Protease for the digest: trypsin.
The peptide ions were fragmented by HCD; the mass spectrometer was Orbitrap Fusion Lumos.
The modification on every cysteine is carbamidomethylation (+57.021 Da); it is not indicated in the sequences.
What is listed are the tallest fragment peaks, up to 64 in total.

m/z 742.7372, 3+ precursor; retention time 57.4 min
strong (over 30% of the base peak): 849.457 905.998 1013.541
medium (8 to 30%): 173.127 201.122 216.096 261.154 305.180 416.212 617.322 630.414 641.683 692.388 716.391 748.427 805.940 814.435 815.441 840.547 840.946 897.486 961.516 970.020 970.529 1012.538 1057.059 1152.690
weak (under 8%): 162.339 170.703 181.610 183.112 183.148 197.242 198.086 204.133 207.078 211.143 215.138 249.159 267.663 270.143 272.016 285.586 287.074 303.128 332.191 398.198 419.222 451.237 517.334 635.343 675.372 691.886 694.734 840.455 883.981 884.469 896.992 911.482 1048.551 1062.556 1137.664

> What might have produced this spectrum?
LSSQISDLLTRPTPALNSAGGK
Probability correct: 99%
Other contenders: none found

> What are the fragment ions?
  173.127 a2
  183.112 b2-H2O
  198.086 SQ-H2O internal
  201.122 b2
  204.133 y2
  215.138 LT internal
  216.096 SQ internal
  261.154 y3
  270.143 b3-H2O
  303.128 SSQ internal
  332.191 y4
  398.198 b4-H2O
  416.212 b4
  419.222 y5
  635.343 y13^2+
  691.886 y14^2+
  692.388 y14^2+ isotope
  748.427 y15^2+
  805.940 y16^2+
  814.435 y9
  840.455 y17-H2O^2+
  840.946 y17-NH3^2+
  849.457 y17^2+
  896.992 y18-H2O^2+
  897.486 y18-H2O^2+ isotope
  905.998 y18^2+
  961.516 y19-NH3^2+
  970.020 y19^2+
  970.529 y19^2+ isotope
  1012.538 y11
  1013.541 y20^2+
  1048.551 y21-NH3^2+
  1057.059 y21^2+

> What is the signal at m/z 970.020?
The peak at m/z 970.020 is assigned to y19^2+, which represents the last 19 residues (QISDLLTRPTPALNSAGGK), charge 2+.

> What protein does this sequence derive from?
Protein lin-54 homolog (Lin54, Q571G4), residues 662 to 683.

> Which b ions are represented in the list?
b2 and b4.